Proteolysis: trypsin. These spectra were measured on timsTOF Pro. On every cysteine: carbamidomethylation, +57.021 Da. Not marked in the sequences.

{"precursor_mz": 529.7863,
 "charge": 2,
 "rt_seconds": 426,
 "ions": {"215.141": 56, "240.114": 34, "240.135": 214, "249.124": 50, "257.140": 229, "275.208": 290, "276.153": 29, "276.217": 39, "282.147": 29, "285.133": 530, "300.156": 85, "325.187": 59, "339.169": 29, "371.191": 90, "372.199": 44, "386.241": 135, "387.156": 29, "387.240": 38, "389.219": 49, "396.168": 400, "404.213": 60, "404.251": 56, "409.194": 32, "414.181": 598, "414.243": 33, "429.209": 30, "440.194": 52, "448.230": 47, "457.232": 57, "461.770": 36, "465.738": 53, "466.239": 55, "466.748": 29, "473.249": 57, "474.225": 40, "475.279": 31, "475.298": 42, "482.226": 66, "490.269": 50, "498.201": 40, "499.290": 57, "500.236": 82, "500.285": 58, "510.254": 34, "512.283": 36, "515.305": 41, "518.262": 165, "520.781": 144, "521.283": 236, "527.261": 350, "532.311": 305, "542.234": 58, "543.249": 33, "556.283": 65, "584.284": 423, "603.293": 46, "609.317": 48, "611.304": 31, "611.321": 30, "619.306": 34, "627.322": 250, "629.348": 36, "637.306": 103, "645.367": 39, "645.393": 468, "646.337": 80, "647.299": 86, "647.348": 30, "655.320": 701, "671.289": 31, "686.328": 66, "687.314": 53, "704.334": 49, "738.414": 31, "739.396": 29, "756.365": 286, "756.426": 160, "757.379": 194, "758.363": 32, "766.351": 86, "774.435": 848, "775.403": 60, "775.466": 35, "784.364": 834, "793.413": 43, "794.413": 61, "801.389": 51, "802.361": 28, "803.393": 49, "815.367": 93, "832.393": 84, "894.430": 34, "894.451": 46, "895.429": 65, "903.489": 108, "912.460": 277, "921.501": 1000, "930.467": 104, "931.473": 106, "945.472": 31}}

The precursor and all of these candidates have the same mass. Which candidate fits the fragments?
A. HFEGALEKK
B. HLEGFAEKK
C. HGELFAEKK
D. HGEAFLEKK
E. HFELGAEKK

HFELGAEKK, candidate E. Per candidate, the matched b and y ions number 11 for A, 8 for B, 8 for C, 7 for D and 13 for E.

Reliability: near certain, 99%
Interpreted peaks:
ion	m/z
a2+	257.14
y2+	275.21
int ELG-H2O	282.15
b2+	285.13
int ELG	300.16
int ELGA	371.19
y3-H2O+	386.24
b3-H2O+	396.17
y3+	404.25
b3+	414.18
prec-H2O++	520.78
b4+	527.26
y5+	532.31
b5+	584.28
a6+	627.32
b6-H2O+	637.31
y6+	645.39
b6+	655.32
a7+	756.37
y7-H2O+	756.43
b7-H2O+	766.35
y7+	774.44
b7+	784.36
b8-H2O+	894.45
b8-NH3+	895.43
y8-H2O+	903.49
b8+	912.46
y8+	921.50